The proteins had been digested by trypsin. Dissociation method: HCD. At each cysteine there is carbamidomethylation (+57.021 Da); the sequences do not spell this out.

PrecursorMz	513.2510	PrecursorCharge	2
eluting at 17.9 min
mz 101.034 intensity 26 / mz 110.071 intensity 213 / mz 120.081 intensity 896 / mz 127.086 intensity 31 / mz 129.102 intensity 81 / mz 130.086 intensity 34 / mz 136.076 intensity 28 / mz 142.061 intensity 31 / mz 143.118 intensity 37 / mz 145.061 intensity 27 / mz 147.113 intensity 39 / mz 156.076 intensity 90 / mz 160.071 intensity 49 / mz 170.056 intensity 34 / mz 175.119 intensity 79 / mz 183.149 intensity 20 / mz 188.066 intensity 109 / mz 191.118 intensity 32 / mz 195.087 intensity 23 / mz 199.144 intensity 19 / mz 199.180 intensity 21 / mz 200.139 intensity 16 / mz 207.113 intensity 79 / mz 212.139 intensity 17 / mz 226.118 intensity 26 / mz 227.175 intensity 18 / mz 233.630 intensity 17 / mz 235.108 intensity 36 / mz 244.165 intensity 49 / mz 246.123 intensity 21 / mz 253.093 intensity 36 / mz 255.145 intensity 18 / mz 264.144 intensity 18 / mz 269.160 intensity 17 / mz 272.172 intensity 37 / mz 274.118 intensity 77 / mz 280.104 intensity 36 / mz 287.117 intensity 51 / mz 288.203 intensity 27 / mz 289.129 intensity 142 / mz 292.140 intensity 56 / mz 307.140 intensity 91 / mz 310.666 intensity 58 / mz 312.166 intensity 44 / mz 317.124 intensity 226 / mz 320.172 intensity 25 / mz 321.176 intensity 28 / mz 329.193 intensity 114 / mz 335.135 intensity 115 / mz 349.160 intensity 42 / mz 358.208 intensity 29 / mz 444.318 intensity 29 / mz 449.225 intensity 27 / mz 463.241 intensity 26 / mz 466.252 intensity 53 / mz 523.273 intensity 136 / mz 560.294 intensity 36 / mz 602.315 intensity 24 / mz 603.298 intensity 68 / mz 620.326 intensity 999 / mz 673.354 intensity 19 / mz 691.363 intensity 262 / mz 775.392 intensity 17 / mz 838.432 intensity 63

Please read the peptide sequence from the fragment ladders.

The precursor, m/z 513.2510 with charge state 2+, has neutral mass 1024.487 Da.

y series, read from the C-terminus, starting from water plus a proton (19.018):
y1 175.119: +156.101 = R
y2 272.172: +97.053 = P
y3 329.193: +57.021 = G
y4 466.252: +137.059 = H
y5 523.273: +57.021 = G
y6 620.326: +97.053 = P
y7 691.363: +71.037 = A
y8 838.432: +147.069 = F
MH+ - last y ion: 187.06 = a gap of unknown composition

From a start of one proton (1.007), the b ions read from the N-terminal end:
b1 101.034: +100.027 = G with the terminal +43.01
b2 188.066: +87.032 = S
b3 335.135: +147.069 = F

Peptide: (+43.01)-GSFAPGHGPR | calculated mass: 1024.484 Da.

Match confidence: firm
Labelled peaks: 101.03 b(1), 110.07 imm(H), 120.08 imm(F), 160.07 a(2), 170.06 b(2)-18, 175.12 y(1), 188.07 b(2), 195.09 int GH, 207.11 int SF-28, 226.12 int APG, 235.11 int SF, 255.15 y(2)-17, 272.17 y(2), 292.14 int PGH, 307.14 a(3), 310.67 y(6)^2, 312.17 y(3)-17, 317.12 b(3)-18, 329.19 y(3), 335.14 b(3), 349.16 b(7)^2, 449.23 y(4)-17, 466.25 y(4), 523.27 y(5), 603.30 y(6)-17, 620.33 y(6), 691.36 y(7), 838.43 y(8)